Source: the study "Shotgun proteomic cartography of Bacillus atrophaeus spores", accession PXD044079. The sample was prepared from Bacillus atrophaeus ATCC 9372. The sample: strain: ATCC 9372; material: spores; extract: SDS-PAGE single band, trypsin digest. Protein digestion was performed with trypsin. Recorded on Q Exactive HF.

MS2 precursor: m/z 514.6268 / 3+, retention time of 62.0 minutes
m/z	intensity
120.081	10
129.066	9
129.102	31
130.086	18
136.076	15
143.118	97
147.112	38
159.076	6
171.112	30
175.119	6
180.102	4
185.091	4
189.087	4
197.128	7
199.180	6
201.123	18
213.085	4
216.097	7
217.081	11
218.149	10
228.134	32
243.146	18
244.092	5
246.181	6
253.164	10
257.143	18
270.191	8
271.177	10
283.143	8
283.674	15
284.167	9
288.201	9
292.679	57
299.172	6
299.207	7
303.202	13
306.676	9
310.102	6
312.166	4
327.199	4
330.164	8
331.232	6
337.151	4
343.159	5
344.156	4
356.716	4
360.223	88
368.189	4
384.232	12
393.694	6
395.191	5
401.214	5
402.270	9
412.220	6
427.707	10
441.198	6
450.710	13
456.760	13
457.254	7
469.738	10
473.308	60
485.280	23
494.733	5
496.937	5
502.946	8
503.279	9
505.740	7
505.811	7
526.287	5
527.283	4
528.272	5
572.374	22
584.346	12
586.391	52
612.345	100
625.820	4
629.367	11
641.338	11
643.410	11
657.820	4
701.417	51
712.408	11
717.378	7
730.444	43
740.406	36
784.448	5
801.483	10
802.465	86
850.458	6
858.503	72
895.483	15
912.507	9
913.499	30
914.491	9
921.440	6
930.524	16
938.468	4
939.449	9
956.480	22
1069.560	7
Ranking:
- IRNEVQTDLIGGVK	0.99
Theoretical neutral mass: 1540.8573 Da | Precursor error: +0.8 ppm | Backbone bonds with an ion: 12 of 13 | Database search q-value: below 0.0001 | Source protein: ATP synthase subunit delta (atpH, A0ABN3ZEQ1) | Residues: 140-153 | Species: Bacillus atrophaeus | Measured neutral mass: 1540.859 Da | Order not fixed by the main ion series: I1-R2
What each peak is: 147.112 = y1, 246.181 = y2, 303.202 = y3, 360.223 = y4, 473.308 = y5, 586.391 = y6, 701.417 = y7, 802.465 = y8, 930.524 = y9, 270.191 = b2, 384.232 = b3, 257.143 = b4^2, 612.345 = b5, 306.676 = b5^2, 740.406 = b6, 956.480 = b8, 1069.560 = b9, 129.102 = y1-H2O, 130.086 = y1-NH3, 784.448 = y8-H2O, 912.507 = y9-H2O, 913.499 = y9-NH3, 456.760 = y9-H2O^2, 457.254 = y9-NH3^2, 253.164 = b2-NH3, 412.220 = b7-H2O^2, 938.468 = b8-H2O, 939.449 = b8-NH3, 469.738 = b8-H2O^2, 584.346 = a5, 712.408 = a6, 143.118 = internal-IG-CO, 171.112 = internal-IG, 189.087 = internal-TD-CO, 216.097 = internal-NE-CO, 217.081 = internal-TD, 228.134 = internal-VQ, 244.092 = internal-NE, 330.164 = internal-TDL, 343.159 = internal-NEV